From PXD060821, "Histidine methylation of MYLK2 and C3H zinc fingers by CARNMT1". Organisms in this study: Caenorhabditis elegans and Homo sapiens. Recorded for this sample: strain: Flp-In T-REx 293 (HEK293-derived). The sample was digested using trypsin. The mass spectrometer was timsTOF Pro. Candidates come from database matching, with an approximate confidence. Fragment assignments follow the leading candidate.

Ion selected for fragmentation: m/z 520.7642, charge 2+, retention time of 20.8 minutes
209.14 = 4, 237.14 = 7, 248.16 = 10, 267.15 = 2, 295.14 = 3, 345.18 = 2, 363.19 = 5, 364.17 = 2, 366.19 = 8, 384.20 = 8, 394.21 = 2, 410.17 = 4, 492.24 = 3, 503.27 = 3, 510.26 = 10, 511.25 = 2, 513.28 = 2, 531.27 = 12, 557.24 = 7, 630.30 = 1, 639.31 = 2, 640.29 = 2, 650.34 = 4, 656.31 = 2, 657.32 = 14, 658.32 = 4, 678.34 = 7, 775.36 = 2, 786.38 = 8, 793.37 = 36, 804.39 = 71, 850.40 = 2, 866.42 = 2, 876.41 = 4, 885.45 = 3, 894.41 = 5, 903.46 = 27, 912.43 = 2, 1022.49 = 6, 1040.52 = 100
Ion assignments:
m/z 248.16: y2
m/z 363.19: y3
m/z 510.26: y4
m/z 657.32: y5
m/z 804.39: y6
m/z 903.46: y7
m/z 237.14: b2
m/z 384.20: b3
m/z 531.27: b4
m/z 678.34: b5
m/z 793.37: b6
m/z 894.41: b7
m/z 345.18: y3-H2O
m/z 492.24: y4-H2O
m/z 639.31: y5-H2O
m/z 786.38: y6-H2O
m/z 885.45: y7-H2O
m/z 366.19: b3-H2O
m/z 775.36: b6-H2O
m/z 876.41: b7-H2O
m/z 209.14: a2
m/z 503.27: a4
m/z 650.34: a5
m/z 866.42: a7
m/z 1040.52: prec
m/z 267.15: FF-CO internal
m/z 295.14: FF internal
m/z 394.21: VFF internal
m/z 410.17: FFD internal
m/z 557.24: FFFD internal
Match: HVFFFDTK
Estimated confidence: very high
Modifications: none; Formula: C52H69N11O12; Mass error: +1.1 ppm; Intensity explained: 94%; Cleavages seen: 7 of 7; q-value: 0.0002; Protein match: Probable U3 small nucleolar RNA-associated protein 11 (UTP11, Q9Y3A2); Taxon: Homo sapiens; Precursor neutral mass: 1039.514 Da